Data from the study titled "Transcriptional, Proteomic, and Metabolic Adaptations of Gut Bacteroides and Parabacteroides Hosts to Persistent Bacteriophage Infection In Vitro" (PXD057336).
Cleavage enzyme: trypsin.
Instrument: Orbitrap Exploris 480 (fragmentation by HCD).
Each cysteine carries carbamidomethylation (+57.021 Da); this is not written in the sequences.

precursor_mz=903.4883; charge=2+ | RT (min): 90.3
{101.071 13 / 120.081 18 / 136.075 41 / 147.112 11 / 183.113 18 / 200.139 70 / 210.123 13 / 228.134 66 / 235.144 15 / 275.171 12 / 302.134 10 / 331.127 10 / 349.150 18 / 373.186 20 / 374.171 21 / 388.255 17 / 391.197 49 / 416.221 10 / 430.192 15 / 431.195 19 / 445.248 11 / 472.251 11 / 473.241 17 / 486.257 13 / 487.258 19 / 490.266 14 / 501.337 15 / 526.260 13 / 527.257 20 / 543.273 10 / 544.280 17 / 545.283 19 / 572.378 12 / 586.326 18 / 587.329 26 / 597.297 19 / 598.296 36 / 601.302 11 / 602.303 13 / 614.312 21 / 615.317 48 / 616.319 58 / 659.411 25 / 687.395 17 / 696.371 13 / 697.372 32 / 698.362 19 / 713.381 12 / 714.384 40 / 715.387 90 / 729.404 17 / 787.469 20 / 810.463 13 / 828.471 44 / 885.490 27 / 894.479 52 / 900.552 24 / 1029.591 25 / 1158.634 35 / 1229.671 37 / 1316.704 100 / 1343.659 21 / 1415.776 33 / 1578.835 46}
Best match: QVYVSAEELQSALLQK
Match probability: 90%
Other contenders: QVYVSAEEIQSALLQK, 10%
PTMs: none; Molecular formula: C80H132N20O27; Precursor mass error: +2.7 ppm; Intensity explained: 48%; Observed mass: 1804.962 Da
Peak identities for the leading candidate:
147.112: y1 +K
275.171: y2 +Q
388.255: y3 +L
501.337: y4 +L
572.378: y5 +A
659.411: y6 +S
787.469: y7 +Q
900.552: y8 +L
1029.591: y9 +E
1158.634: y10 +E
1229.671: y11 +A
1316.704: y12 +S
1415.776: y13 +V
1578.835: y14 +Y
228.134: b2 +QV
391.197: b3 +Y
490.266: b4 +V
210.123: b2-H2O
373.186: b3-H2O
374.171: b3-NH3
472.251: b4-H2O
473.241: b4-NH3
101.071: a1
200.139: a2
894.479: prec-H2O++
136.075: Y immonium